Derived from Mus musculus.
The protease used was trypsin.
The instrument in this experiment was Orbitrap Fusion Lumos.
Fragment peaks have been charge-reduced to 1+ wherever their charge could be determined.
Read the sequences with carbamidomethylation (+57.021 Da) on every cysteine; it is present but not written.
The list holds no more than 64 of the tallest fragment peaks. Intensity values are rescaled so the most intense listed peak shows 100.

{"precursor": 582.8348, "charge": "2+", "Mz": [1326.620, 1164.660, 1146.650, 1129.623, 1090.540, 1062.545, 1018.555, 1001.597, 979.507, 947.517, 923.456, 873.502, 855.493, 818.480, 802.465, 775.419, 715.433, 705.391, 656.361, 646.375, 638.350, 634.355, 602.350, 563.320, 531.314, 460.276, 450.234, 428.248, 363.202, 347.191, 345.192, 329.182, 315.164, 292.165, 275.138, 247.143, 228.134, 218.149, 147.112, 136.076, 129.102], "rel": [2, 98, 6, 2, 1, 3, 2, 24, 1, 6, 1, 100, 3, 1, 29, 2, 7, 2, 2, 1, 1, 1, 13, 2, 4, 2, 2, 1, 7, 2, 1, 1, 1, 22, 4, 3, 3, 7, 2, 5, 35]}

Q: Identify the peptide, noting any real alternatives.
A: YKASIAALEAK (firm)

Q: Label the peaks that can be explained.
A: y9 at 873.502 | parent at 1164.660 | y1-H2O at 129.102 | y8 at 802.465 | y10 at 1001.597 | b2 at 292.165 | y6 at 602.350 | b3 at 363.202 | y7 at 715.433 | y2 at 218.149 | b9 at 947.517 | imm Y at 136.076 | b2-NH3 at 275.138 | y5 at 531.314 | y9-H2O at 855.493 | b5 at 563.320 | y4 at 460.276 | y1 at 147.112 | y3 at 347.191 | b10 at 1018.555 | b4 at 450.234 | b7 at 705.391 | b8 at 818.480 | b6 at 634.355 | b3-H2O at 345.192 | y9-H2O++ at 428.248 | y3-H2O at 329.182

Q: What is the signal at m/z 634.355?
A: Peak m/z 634.355 -> b6: the first 6 residues (YKASIA), charge 1+.

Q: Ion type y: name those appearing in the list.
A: y1, y2, y3, y4, y5, y6, y7, y8, y9 and y10.